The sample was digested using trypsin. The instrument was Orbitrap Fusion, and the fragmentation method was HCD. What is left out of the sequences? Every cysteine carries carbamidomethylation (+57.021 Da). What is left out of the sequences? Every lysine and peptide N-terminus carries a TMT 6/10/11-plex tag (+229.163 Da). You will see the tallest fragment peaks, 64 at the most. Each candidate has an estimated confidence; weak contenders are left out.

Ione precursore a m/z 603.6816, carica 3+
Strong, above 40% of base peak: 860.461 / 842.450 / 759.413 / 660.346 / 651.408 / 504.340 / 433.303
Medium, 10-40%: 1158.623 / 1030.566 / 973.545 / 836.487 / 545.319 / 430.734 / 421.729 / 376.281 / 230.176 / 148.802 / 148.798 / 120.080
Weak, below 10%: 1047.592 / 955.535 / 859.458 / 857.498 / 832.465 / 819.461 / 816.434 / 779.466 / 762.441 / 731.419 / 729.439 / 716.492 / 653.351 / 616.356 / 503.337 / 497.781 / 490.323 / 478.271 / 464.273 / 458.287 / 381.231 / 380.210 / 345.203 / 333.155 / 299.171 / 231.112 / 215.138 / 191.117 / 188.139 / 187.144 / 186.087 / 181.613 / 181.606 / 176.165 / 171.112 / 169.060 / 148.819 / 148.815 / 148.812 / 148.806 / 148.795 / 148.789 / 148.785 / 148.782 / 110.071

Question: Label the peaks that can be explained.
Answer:
immonium F 120.08
int. LG 171.11
int. GQ 186.09
b1 345.20
y1 376.28
y2 433.30
b2 458.29
y3 504.34
b3 545.32
y4 651.41
b4 660.35
a5 731.42
b5 759.41
y5-NH3 762.44
y5 779.47
y6-NH3 819.46
a6 832.47
y6 836.49
b6-H2O 842.45
b6 860.46
b7-H2O 955.54
b7 973.55
b8 1030.57
b9 1158.62

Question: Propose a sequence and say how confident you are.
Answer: DLSDVTLGQFAGK
Chance of being right: 99%

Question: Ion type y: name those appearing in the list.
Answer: y1, y2, y3, y4, y5 and y6.

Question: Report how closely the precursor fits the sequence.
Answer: Error in ppm: +8.0 (calculated m/z 603.6768).